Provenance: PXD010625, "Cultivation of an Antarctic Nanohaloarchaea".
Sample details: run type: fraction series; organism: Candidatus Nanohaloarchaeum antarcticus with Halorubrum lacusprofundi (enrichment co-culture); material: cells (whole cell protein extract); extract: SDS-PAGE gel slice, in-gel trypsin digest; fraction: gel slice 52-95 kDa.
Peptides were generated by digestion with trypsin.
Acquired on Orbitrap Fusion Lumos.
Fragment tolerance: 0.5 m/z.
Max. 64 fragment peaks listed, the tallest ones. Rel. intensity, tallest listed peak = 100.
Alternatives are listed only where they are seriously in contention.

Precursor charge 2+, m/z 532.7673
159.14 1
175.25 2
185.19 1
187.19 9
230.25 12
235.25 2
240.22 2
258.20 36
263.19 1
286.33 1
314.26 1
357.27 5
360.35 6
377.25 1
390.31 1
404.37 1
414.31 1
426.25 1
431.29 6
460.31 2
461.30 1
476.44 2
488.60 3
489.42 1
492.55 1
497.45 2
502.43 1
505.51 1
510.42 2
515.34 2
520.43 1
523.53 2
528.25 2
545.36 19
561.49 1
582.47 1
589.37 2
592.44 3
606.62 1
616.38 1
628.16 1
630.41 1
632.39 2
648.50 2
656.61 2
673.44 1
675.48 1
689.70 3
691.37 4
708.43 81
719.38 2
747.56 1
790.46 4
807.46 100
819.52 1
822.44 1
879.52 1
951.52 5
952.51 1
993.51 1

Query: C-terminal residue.
R, that is, arginine.

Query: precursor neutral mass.
In daltons, 1063.520, from (m/z − 1.00728) × 2.

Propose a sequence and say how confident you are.
AWVYNAGQR (0.99)

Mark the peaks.
230.25 [a2]; 258.20 [b2]; 357.27 [b3]; 360.35 [y3]; 431.29 [y4]; 528.25 [y5-NH3]; 545.36 [y5]; 691.37 [y6-NH3]; 708.43 [y6]; 790.46 [y7-NH3]; 807.46 [y7]

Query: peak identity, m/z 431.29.
The ion at m/z 431.29 is y4, corresponding to the last 4 residues (AGQR), charge 1+.

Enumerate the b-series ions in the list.
b2 and b3.

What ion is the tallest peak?
Assignment for m/z 807.46: y7, i.e. the last 7 residues (VYNAGQR), charge 1+.